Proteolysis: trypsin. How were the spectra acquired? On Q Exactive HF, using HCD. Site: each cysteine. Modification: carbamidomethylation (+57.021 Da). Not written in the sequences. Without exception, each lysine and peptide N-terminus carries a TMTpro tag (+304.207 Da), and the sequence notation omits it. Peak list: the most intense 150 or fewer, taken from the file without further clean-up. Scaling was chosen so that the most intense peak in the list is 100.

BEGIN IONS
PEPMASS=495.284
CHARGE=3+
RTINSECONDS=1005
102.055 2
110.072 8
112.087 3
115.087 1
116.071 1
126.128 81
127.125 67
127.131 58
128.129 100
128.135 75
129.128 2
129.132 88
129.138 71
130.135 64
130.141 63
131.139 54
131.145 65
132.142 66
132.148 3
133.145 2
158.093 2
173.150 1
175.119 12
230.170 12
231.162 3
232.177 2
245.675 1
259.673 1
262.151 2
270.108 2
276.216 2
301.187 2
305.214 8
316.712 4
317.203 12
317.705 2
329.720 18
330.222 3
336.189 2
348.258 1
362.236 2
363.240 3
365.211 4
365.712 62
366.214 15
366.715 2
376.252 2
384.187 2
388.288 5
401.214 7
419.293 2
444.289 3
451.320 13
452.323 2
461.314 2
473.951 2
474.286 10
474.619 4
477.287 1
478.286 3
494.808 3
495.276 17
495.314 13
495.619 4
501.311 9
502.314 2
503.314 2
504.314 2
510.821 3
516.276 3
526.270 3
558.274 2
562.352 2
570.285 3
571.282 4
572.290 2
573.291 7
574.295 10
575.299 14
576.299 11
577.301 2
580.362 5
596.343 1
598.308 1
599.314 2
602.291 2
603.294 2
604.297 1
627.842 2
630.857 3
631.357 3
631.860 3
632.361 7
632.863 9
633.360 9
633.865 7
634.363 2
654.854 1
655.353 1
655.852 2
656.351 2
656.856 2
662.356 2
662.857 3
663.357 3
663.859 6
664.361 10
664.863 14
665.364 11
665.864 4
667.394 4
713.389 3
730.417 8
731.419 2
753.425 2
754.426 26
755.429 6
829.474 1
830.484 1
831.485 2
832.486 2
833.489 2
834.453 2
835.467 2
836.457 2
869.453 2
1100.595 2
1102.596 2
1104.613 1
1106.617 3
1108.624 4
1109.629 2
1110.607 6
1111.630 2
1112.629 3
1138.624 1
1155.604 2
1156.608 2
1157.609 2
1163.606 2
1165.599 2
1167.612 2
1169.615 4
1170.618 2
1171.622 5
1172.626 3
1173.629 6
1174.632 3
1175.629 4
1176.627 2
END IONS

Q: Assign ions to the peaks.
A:
102.055: immonium E
112.087: immonium R-NH3
126.128: tag reporter
127.125: tag reporter
127.131: tag reporter
128.129: tag reporter
128.135: tag reporter
129.128: tag reporter
129.132: tag reporter
129.138: tag reporter
130.135: tag reporter
130.141: tag reporter
131.139: tag reporter
131.145: tag reporter
132.142: tag reporter
132.148: tag reporter
133.145: tag reporter
231.162: b1++
259.673: b2++
270.108: internal GPN[+0.9840]
305.214: whole tag
365.712: b4++
366.214: b4++ isotope
366.715: b4++ 2nd isotope
451.320: y1
452.323: y1 isotope
461.314: b1
501.311: b2-NH3
502.314: b2-NH3 isotope
562.352: y2-H2O
580.362: y2
667.394: y3
713.389: b4-NH3
730.417: b4
731.419: b4 isotope
754.426: y4
755.429: y4 isotope
869.453: y5

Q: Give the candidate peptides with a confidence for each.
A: RGPN[+0.9840]SSEK
Chance of being right: 0.99

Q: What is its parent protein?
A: Small ribosomal subunit protein eS30z/eS30y/eS30x (RPS30A, P49689), residues 55 to 62.

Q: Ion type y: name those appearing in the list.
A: y1, y2, y3, y4 and y5.